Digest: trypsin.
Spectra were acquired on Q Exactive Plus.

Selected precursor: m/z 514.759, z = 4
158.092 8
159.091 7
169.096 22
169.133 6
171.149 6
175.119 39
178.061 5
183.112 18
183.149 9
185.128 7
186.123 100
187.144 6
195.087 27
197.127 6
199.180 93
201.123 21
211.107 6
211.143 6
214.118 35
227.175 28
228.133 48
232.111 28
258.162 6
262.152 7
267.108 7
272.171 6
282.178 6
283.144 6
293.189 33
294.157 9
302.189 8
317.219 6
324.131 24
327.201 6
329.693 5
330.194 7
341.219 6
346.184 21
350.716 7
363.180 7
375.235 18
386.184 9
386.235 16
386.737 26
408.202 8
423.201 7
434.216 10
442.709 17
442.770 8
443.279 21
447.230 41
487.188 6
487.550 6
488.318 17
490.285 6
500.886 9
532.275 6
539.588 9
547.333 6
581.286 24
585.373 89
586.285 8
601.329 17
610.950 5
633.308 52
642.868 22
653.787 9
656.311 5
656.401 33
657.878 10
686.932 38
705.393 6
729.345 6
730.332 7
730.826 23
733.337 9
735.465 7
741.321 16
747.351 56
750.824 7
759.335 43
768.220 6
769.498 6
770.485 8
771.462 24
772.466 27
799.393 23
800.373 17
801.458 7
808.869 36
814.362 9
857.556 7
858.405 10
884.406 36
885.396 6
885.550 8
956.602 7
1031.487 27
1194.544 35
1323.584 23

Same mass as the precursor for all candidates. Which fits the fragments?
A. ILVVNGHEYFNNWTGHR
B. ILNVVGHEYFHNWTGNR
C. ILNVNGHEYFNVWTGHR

Option B: ILNVVGHEYFHNWTGNR.

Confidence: 99%
What each peak is: 158.092 y1-NH3 | 159.091 Imm-W | 175.119 y1 | 199.180 a2 | 227.175 b2 | 294.157 int(VGH) | 324.131 int(GHE) | 327.201 int(LNV) | 341.219 b3 | 346.184 y3 | 423.201 int(VGHE) | 442.709 y7²⁺ | 447.230 y4 | 487.550 y11³⁺ | 539.588 y13³⁺ | 633.308 y5 | 653.787 y10-NH3²⁺ | 729.345 y6-H2O | 730.332 y6-NH3 | 730.826 y11²⁺ | 747.351 y6 | 750.824 y12-NH3²⁺ | 759.335 y12²⁺ | 808.869 y13²⁺ | 858.405 y14²⁺ | 884.406 y7 | 1031.487 y8 | 1194.544 y9 | 1323.584 y10
Likely interfering peptide: TFHPEEVSAMVLGK, charge 3, m/z 515.60; its peaks: 317.219 y3 | 386.184 b3 | 705.393 y7 | 741.321 b6